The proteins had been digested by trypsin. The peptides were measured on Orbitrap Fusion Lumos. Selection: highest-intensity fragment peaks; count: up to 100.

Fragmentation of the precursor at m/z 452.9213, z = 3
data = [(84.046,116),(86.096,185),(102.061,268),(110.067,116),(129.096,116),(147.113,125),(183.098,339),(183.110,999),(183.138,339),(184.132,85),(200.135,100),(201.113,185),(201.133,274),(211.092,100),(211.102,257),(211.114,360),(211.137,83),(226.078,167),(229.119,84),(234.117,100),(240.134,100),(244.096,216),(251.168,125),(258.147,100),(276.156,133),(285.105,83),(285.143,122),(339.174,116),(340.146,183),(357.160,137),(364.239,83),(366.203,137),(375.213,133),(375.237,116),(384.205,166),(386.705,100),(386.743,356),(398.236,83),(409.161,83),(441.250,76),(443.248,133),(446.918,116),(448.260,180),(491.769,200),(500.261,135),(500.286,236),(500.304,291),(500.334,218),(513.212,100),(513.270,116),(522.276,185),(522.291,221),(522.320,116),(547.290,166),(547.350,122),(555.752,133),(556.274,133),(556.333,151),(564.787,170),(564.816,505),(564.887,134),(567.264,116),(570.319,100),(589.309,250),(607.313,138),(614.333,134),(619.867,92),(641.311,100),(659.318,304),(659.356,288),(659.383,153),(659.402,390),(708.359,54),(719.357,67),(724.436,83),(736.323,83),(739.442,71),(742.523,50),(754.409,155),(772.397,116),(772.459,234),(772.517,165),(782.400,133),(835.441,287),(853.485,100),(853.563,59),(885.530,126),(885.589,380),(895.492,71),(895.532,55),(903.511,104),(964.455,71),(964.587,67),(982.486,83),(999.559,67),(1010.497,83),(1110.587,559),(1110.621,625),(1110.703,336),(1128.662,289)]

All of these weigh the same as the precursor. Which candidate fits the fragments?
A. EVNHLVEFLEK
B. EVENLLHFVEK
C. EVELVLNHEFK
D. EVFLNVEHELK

B: EVENLLHFVEK. Matched b and y fragment ions: 5 for A, 16 for B, 7 for C and 5 for D.

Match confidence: firm
Fragment matches:
- 84.046: imm E-18
- 86.096: imm L/I
- 147.113: y1
- 211.102: b2-18
- 229.119: b2
- 258.147: y2-18
- 276.156: y2
- 340.146: b3-18
- 364.239: int(LLH)
- 375.213: y3
- 384.205: int(HFV)
- 443.248: y7(2+)
- 446.918: precursor-18(3+)
- 491.769: b8(2+)
- 500.286: y8(2+)
- 522.291: y4
- 556.274: y9-17(2+)
- 564.816: y9(2+)
- 567.264: b5-18
- 614.333: y10(2+)
- 659.356: y5
- 754.409: y6-18
- 772.459: y6
- 835.441: b7
- 885.530: y7
- 964.455: b8-18
- 982.486: b8
- 999.559: y8
- 1110.587: y9-18